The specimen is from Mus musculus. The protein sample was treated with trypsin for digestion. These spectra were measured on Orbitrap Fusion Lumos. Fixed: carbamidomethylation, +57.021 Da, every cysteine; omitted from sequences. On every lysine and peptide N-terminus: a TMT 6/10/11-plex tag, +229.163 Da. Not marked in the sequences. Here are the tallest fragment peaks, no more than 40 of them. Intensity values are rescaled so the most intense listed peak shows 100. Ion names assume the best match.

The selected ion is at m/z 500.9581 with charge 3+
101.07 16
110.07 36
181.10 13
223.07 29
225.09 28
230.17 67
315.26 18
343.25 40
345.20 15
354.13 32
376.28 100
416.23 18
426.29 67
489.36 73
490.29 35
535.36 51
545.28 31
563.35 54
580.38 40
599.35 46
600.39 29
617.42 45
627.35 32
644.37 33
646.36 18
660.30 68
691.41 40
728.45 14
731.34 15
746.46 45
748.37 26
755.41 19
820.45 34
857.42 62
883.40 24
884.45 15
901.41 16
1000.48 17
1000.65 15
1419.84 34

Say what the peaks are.
376.28 y1
489.36 y2
617.42 y3
746.46 y4
343.25 b1
490.29 b2
627.35 b3
755.41 b4
884.45 b5
600.39 y3-NH3
728.45 y4-H2O
426.29 b2-CH4SO
563.35 b3-CH4SO
691.41 b4-CH4SO
820.45 b5-CH4SO
315.26 a1
599.35 a3
101.07 imm. Q
110.07 imm. H
230.17 cleaved tag

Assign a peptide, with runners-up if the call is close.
{"LM(+15.99)HQEQLK": "99%"}

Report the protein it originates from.
3-hydroxyanthranilate 3,4-dioxygenase (Haao, Q78JT3), residues 26 to 33.

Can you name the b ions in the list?
b1, b2, b3, b4 and b5.

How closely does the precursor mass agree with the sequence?
Calculated m/z 500.9585 implies an error of -0.7 ppm.